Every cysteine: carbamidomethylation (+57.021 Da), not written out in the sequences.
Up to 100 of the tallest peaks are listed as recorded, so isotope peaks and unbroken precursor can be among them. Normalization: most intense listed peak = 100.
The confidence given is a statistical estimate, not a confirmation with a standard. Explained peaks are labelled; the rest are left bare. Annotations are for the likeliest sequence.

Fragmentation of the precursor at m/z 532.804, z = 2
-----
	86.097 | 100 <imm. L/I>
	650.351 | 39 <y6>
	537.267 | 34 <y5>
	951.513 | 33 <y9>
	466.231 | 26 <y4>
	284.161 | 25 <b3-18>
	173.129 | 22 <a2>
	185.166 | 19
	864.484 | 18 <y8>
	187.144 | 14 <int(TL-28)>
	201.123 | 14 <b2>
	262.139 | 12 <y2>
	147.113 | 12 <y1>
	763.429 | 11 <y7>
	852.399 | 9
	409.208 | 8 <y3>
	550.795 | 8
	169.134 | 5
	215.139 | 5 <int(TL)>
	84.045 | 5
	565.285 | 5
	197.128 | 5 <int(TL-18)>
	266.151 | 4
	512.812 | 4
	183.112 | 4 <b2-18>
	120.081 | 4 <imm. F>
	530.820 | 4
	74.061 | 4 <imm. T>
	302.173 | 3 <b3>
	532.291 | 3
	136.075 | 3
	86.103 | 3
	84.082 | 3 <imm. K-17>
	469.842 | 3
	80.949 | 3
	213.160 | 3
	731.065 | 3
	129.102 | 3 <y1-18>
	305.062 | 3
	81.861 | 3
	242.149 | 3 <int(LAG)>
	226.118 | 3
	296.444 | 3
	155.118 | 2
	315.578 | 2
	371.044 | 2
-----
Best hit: ISTLLAGFDK
ID confidence: high
Modified residues: none
Chemical formula: C49H81N11O15
Calculated monoisotopic mass: 1063.5914 Da
Intensity explained: 80%
From protein: Acyl carrier protein (BJF96_g8244, A0A2J8DNK9)
Position in protein: 62-71

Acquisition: The sample derives from Verticillium dahliae JR2. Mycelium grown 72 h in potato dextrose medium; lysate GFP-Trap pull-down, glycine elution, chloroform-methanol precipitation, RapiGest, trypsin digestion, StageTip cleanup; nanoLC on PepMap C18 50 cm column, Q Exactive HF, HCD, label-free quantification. Recorded for this sample: strain: JR2; material: mycelium; medium: potato dextrose medium; time: 72 h growth; extract: GFP-Trap affinity pull-down. Proteolysis: trypsin. Instrument | Q Exactive HF. Peaks come from MaxQuant's processed lists, in which most multiply charged fragments are given as 1+.